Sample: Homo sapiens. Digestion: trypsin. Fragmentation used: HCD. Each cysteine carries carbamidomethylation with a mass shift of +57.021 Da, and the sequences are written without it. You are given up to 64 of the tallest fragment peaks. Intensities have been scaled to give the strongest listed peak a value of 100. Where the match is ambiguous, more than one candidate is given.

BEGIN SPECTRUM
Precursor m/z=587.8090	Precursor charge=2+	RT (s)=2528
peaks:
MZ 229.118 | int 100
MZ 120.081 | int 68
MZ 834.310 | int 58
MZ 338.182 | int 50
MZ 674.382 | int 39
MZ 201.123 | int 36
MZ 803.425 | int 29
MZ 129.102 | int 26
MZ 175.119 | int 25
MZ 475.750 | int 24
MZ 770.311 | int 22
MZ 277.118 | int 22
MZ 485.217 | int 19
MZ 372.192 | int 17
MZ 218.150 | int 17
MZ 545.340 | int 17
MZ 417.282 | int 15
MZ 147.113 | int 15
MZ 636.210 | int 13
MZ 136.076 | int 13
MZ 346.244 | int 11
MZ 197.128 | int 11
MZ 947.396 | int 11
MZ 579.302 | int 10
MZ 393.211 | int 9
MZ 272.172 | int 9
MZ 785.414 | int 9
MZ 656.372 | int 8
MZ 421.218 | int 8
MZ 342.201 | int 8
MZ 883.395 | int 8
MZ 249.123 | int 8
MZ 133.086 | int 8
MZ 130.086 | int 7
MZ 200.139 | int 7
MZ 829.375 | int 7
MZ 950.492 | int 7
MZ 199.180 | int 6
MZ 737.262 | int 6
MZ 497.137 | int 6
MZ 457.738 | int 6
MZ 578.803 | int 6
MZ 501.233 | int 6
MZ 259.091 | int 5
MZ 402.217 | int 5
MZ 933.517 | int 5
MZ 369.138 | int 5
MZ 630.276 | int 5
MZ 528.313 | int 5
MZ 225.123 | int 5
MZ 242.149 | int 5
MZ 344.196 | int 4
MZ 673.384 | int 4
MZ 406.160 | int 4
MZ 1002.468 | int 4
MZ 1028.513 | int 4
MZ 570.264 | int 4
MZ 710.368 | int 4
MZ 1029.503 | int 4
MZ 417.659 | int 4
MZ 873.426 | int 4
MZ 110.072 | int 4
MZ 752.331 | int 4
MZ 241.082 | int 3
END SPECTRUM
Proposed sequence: [-17.0265]-QLFEEQAKAK - firm
PTMs: cyclisation to pyroglutamate on the N-terminus; Calculated monoisotopic mass: 1173.6030 Da; Cleavages seen: 8 of 9; Order taken from the database: Q1-L2
Peak annotations: F immonium = 120.081, y1-H2O = 129.102, y1-NH3 = 130.086, y1 = 147.113, a2 = 197.128, y2-H2O = 200.139, y2-NH3 = 201.123, y2 = 218.150, b2 = 225.123, internal EE-H2O = 241.082, internal FE-CO = 249.123, internal EE = 259.091, internal FE = 277.118, a3 = 344.196, y3 = 346.244, b3 = 372.192, y7-H2O^2 = 393.211, y7^2 = 402.217, internal FEE = 406.160, y4 = 417.282, y8^2 = 475.750, b4 = 501.233, y5-NH3 = 528.313, y5 = 545.340, prec-H2O^2 = 578.803, b5 = 630.276, y6-H2O = 656.372, y6 = 674.382, y7-H2O = 785.414, y7 = 803.425, b7 = 829.375, y8 = 950.492, b9 = 1028.513